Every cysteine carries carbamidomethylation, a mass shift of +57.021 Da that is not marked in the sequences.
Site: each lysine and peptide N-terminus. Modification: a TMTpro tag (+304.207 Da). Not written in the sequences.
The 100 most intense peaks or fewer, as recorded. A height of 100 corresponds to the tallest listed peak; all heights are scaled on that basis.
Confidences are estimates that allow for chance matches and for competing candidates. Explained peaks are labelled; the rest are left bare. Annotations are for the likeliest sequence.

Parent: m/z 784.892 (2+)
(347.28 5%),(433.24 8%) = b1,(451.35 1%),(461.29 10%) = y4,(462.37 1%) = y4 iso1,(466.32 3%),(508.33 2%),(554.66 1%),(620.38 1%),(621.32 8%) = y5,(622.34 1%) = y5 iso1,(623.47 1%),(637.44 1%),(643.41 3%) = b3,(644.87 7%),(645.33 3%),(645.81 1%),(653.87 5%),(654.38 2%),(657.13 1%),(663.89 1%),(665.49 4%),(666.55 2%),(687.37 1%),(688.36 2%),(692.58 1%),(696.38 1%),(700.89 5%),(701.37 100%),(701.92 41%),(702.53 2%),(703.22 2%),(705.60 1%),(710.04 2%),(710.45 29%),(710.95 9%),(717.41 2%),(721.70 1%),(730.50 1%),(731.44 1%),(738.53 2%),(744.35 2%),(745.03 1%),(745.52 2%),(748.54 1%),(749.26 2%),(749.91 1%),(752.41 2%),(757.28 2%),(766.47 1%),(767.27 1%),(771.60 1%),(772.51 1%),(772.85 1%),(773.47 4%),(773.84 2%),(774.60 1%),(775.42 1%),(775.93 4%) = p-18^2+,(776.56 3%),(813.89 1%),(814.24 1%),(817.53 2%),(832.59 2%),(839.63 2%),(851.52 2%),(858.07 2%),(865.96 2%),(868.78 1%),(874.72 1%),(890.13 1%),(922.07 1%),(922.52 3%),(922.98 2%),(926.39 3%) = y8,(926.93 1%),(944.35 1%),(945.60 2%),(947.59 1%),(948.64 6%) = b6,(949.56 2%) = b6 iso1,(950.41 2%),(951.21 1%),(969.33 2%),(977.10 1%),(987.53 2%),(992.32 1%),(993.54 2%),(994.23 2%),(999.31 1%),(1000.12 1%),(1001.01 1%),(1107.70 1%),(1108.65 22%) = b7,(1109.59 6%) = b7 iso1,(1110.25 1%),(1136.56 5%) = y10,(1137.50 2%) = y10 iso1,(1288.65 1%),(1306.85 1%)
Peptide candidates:
1) QPLSSMCPTIM, probability 0.99
Formula: C60[13C]7H114N14[15N]2O20S3; Calculated mass: 1567.7733 Da; Bonds covered: 4 of 10; Observed mass: 1567.769 Da; Cleavage: one end was not made by the enzyme

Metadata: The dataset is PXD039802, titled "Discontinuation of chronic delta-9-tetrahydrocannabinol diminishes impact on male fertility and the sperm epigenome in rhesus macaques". Organism of origin: Macaca mulatta. Sample details: run type: fraction series; material: seminal fluid; mixed conditions: pre-THC, moderate THC, heavy THC and post-discontinuation samples plus pooled reference. Proteins were subjected to digestion with trypsin. The mass spectrometer was Orbitrap Fusion. MS2 resolution: low (0.5 m/z tolerance).